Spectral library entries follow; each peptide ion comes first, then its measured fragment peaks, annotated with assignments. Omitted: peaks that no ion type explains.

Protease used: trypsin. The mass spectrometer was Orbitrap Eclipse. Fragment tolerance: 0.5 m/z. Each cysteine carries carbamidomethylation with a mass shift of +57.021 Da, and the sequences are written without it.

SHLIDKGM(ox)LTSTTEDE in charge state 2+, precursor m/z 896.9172
225.17 100 [b2]
887.85 66 [precursor-H2O²⁺]
338.26 56 [b3]
1112.64 32 [b10]
263.05 32 [y2]
566.30 23 [b5]
451.33 23 [b4]
666.34 23 [a6]
694.36 21 [b6]
853.65 21 [y15²⁺]
Confidence: 99%